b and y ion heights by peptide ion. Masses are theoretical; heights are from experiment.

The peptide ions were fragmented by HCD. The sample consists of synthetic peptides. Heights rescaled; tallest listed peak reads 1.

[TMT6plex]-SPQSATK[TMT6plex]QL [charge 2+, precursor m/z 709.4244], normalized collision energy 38
• 260.160 → 0.010 = y2
• 317.202 → 1.000 = b1
• 542.314 → 0.110 = b3
• 551.327 → 0.100 = y8²⁺
• 579.848 → 0.190 = b7²⁺
• 617.418 → 0.130 = y3
• 629.346 → 0.080 = b4
• 643.877 → 0.190 = b8²⁺
• 718.466 → 0.150 = y4
• 789.503 → 0.080 = y5
• 801.430 → 0.060 = b6
• 876.535 → 0.150 = y6
• 1004.594 → 0.050 = y7
• 1101.646 → 0.370 = y8

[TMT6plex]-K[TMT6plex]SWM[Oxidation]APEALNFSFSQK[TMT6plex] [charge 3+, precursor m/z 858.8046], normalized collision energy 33
• 294.218 → 0.020 = b1²⁺
• 296.187 → 0.020 = y3²⁺
• 337.734 → 0.082 = b2²⁺
• 369.721 → 0.020 = y4²⁺
• 376.276 → 0.612 = y1
• 430.773 → 0.265 = b3²⁺
• 504.291 → 0.326 = b4²⁺
• 504.334 → 0.184 = y2
• 539.810 → 0.551 = b5²⁺
• 587.428 → 0.143 = b1
• 588.336 → 0.041 = b6²⁺
• 591.366 → 0.816 = y3
• 652.857 → 0.673 = b7²⁺
• 688.376 → 0.939 = b8²⁺
• 738.435 → 0.653 = y4
• 744.918 → 0.428 = b9²⁺
• 748.901 → 0.102 = y11²⁺
• 801.939 → 0.551 = b10²⁺
• 825.467 → 1.000 = y5
• 860.539 → 0.082 = b3
• 875.474 → 0.143 = b11²⁺
• 918.990 → 0.061 = b12²⁺
• 972.535 → 0.388 = y6
• 1007.575 → 0.102 = b4
• 1078.612 → 0.122 = b5
• 1086.578 → 0.408 = y7
• 1199.662 → 0.102 = y8
• 1270.699 → 0.061 = y9
• 1496.795 → 0.082 = y11

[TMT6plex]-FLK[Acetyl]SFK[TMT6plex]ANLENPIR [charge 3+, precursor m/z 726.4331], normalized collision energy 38
• 175.119 → 1.000 = y1
• 288.203 → 0.020 = y2
• 330.718 → 0.040 = b3²⁺
• 374.234 → 0.020 = b4²⁺
• 377.239 → 0.500 = b1
• 385.256 → 0.260 = y3
• 490.323 → 0.210 = b2
• 499.299 → 0.410 = y4
• 626.397 → 0.190 = b6²⁺
• 628.341 → 0.060 = y5
• 642.385 → 0.060 = y9²⁺
• 660.428 → 0.160 = b3
• 661.915 → 0.110 = b7²⁺
• 715.919 → 0.050 = y10²⁺
• 718.937 → 0.270 = b8²⁺
• 741.425 → 0.050 = y6
• 747.460 → 0.070 = b4
• 759.435 → 0.120 = y11²⁺
• 775.479 → 0.120 = b9²⁺
• 840.000 → 0.220 = b10²⁺
• 844.488 → 0.110 = y12²⁺
• 855.468 → 0.060 = y7
• 894.529 → 0.020 = b5
• 897.022 → 0.310 = b11²⁺
• 901.030 → 0.140 = y13²⁺
• 926.505 → 0.090 = y8
• 945.548 → 0.020 = b12²⁺
• 1002.090 → 0.090 = b13²⁺
• 1283.763 → 0.010 = y9

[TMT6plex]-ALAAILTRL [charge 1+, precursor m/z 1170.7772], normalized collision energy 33
• 288.203 → 0.050 = y2
• 301.207 → 0.140 = b1
• 389.251 → 0.060 = y3
• 414.291 → 0.250 = b2
• 485.328 → 0.400 = b3
• 502.335 → 0.080 = y4
• 556.366 → 0.910 = b4
• 615.419 → 0.020 = y5
• 669.450 → 1.000 = b5
• 686.456 → 0.050 = y6
• 757.493 → 0.050 = y7
• 782.534 → 0.680 = b6
• 870.577 → 0.030 = y8
• 883.581 → 0.270 = b7
• 1039.682 → 0.350 = b8

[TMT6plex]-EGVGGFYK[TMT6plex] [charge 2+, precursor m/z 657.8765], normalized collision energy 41
• 359.213 → 0.810 = b1
• 376.276 → 0.750 = y1
• 416.234 → 1.000 = b2
• 515.303 → 0.590 = b3
• 539.339 → 0.650 = y2
• 572.324 → 0.330 = b4
• 629.346 → 0.590 = b5
• 686.407 → 0.300 = y3
• 743.429 → 0.400 = y4
• 776.414 → 0.620 = b6
• 800.450 → 0.870 = y5
• 899.519 → 0.200 = y6
• 939.477 → 0.190 = b7
• 956.540 → 0.770 = y7

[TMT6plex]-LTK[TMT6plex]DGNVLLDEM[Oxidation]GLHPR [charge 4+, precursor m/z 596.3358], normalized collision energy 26
• 175.119 → 0.090 = y1
• 205.119 → 0.060 = y3²⁺
• 272.172 → 0.290 = y2
• 290.172 → 0.020 = y5²⁺
• 343.254 → 0.030 = b1
• 363.689 → 0.060 = y6²⁺
• 401.284 → 0.050 = b3²⁺
• 409.231 → 0.140 = y3
• 428.211 → 0.020 = y7²⁺
• 458.797 → 0.110 = b4²⁺
• 485.724 → 0.050 = y8²⁺
• 487.308 → 0.100 = b5²⁺
• 522.315 → 0.060 = y4
• 542.266 → 0.040 = y9²⁺
• 544.329 → 0.840 = b6²⁺
• 579.336 → 0.270 = y5
• 593.863 → 1.000 = b7²⁺
• 598.808 → 0.010 = y10²⁺
• 650.405 → 0.660 = b8²⁺
• 704.391 → 0.040 = b15³⁺
• 706.948 → 0.190 = b9²⁺
• 726.372 → 0.090 = y6
• 764.461 → 0.370 = b10²⁺
• 828.982 → 0.140 = b11²⁺
• 855.414 → 0.050 = y7
• 931.011 → 0.080 = b13²⁺
• 970.441 → 0.160 = y8
• 987.553 → 0.050 = b14²⁺
• 1020.541 → 0.050 = y16²⁺
• 1083.525 → 0.110 = y9

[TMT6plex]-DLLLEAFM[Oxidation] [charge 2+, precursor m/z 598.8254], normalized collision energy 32
• 166.053 → 0.730 = y1
• 313.122 → 0.380 = y2
• 345.197 → 0.050 = b1
• 384.159 → 0.050 = y3
• 458.281 → 0.120 = b2
• 571.365 → 0.470 = b3
• 684.449 → 0.450 = b4
• 813.492 → 0.960 = b5
• 884.529 → 1.000 = b6
• 1031.597 → 0.190 = b7

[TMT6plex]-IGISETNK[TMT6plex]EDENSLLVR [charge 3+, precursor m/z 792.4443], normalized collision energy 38
• 175.119 → 1.000 = y1
• 274.187 → 0.100 = y2
• 343.254 → 0.420 = b1
• 387.271 → 0.090 = y3
• 400.276 → 0.350 = b2
• 500.355 → 0.060 = y4
• 513.360 → 0.300 = b3
• 587.388 → 0.080 = y5
• 600.392 → 0.140 = b4
• 651.395 → 0.120 = b8²⁺
• 701.430 → 0.280 = y6
• 715.916 → 0.130 = b9²⁺
• 716.404 → 0.180 = y10²⁺
• 729.434 → 0.200 = b5
• 773.430 → 0.500 = b10²⁺
• 823.949 → 0.180 = y12²⁺
• 830.482 → 0.650 = b6
• 837.951 → 0.160 = b11²⁺
• 888.470 → 0.040 = y13²⁺
• 894.973 → 0.200 = b12²⁺
• 931.987 → 0.160 = y14²⁺
• 938.489 → 0.310 = b13²⁺
• 944.525 → 0.060 = b7
• 945.500 → 0.210 = y8
• 988.529 → 0.050 = y15²⁺
• 995.031 → 0.160 = b14²⁺
• 1017.039 → 0.310 = y16²⁺
• 1051.573 → 0.100 = b15²⁺
• 1074.543 → 0.180 = y9
• 1101.107 → 0.210 = b16²⁺
• 1545.843 → 0.020 = y11
• 1862.966 → 0.020 = y14
• 1875.970 → 0.030 = b13
• 1989.054 → 0.010 = b14

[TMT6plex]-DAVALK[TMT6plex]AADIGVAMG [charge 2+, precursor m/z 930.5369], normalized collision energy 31
• 207.080 → 0.010 = y2
• 278.117 → 0.020 = y3
• 345.197 → 0.100 = b1
• 416.234 → 0.070 = b2
• 515.303 → 0.100 = b3
• 564.363 → 0.070 = b7²⁺
• 586.340 → 0.070 = b4
• 599.882 → 0.110 = b8²⁺
• 657.395 → 1.000 = b9²⁺
• 699.424 → 0.050 = b5
• 713.937 → 0.320 = b10²⁺
• 742.448 → 0.700 = b11²⁺
• 791.982 → 0.820 = b12²⁺
• 827.501 → 0.820 = b13²⁺
• 893.021 → 0.250 = b14²⁺
• 1056.682 → 0.040 = b6
• 1127.719 → 0.020 = b7
• 1161.650 → 0.030 = y10
• 1198.756 → 0.020 = b8
• 1274.734 → 0.020 = y11
• 1313.783 → 0.040 = b9
• 1345.771 → 0.040 = y12
• 1426.867 → 0.020 = b10
• 1444.839 → 0.010 = y13

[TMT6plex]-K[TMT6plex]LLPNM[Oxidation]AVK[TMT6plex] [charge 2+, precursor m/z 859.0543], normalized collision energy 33
• 376.276 → 0.853 = y1
• 475.344 → 0.229 = y2
• 546.381 → 0.197 = y3
• 587.428 → 0.524 = b1
• 621.886 → 0.148 = b7²⁺
• 671.420 → 0.131 = b8²⁺
• 700.512 → 0.443 = b2
• 813.596 → 1.000 = b3
• 904.512 → 0.410 = y6
• 1017.596 → 0.098 = y7
• 1024.692 → 0.049 = b5
• 1130.681 → 0.082 = y8
• 1242.764 → 0.066 = b7
• 1341.833 → 0.082 = b8

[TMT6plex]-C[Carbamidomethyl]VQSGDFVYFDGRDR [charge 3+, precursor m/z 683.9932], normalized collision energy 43
• 175.119 → 1.000 = y1
• 223.627 → 0.010 = y3²⁺
• 252.138 → 0.900 = y4²⁺
• 290.146 → 0.210 = y2
• 309.651 → 0.040 = y5²⁺
• 383.186 → 0.060 = y6²⁺
• 390.201 → 0.980 = b1
• 464.717 → 0.070 = y7²⁺
• 489.269 → 0.540 = b2
• 503.268 → 0.100 = y4
• 514.251 → 0.040 = y8²⁺
• 587.786 → 0.080 = y9²⁺
• 617.328 → 0.350 = b3
• 704.360 → 0.080 = b4
• 761.381 → 0.070 = b5
• 765.364 → 0.010 = y6
• 876.408 → 0.710 = b6
• 928.427 → 0.010 = y7
• 1023.477 → 0.110 = b7
• 1122.545 → 0.020 = b8

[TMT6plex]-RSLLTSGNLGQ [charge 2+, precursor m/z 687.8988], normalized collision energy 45
• 147.076 → 1.000 = y1
• 204.098 → 0.689 = y2
• 317.182 → 0.054 = y3
• 386.271 → 0.324 = b1
• 400.763 → 0.203 = b5²⁺
• 444.279 → 0.311 = b6²⁺
• 472.790 → 0.635 = b7²⁺
• 473.303 → 0.270 = b2
• 529.811 → 0.946 = b8²⁺
• 586.387 → 0.162 = b3
• 699.471 → 0.122 = b4
• 800.519 → 0.095 = b5
• 887.551 → 0.135 = b6
• 944.573 → 0.365 = b7
• 1058.616 → 0.648 = b8
• 1171.700 → 0.054 = b9

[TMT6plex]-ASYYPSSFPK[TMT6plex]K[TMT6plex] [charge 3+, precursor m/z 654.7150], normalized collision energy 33
• 301.207 → 0.270 = b1
• 376.276 → 0.210 = y1
• 388.239 → 0.210 = b2
• 415.797 → 0.750 = y3²⁺
• 489.331 → 0.260 = y4²⁺
• 532.847 → 0.120 = y5²⁺
• 551.303 → 0.370 = b3
• 576.363 → 0.040 = y6²⁺
• 624.889 → 1.000 = y7²⁺
• 706.421 → 0.340 = y8²⁺
• 714.366 → 0.730 = b4
• 733.534 → 0.040 = y2
• 787.953 → 0.100 = y9²⁺
• 793.935 → 0.160 = b10²⁺
• 830.586 → 0.450 = y3
• 898.451 → 0.060 = b6
• 977.655 → 0.090 = y4
• 985.483 → 0.150 = b7
• 1064.687 → 0.040 = y5
• 1132.551 → 0.110 = b8
• 1151.719 → 0.040 = y6
• 1248.772 → 0.170 = y7

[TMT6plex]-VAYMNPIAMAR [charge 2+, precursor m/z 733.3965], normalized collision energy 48
• 175.119 → 0.740 = y1
• 246.156 → 0.140 = y2
• 329.239 → 0.890 = b1
• 377.197 → 0.100 = y3
• 400.276 → 0.880 = b2
• 448.234 → 0.120 = y4
• 561.318 → 0.030 = y5
• 563.339 → 1.000 = b3
• 658.370 → 0.210 = y6
• 694.380 → 0.580 = b4
• 772.413 → 0.070 = y7
• 808.422 → 0.840 = b5
• 903.454 → 0.060 = y8
• 905.475 → 0.040 = b6
• 1066.517 → 0.020 = y9
• 1137.554 → 0.080 = y10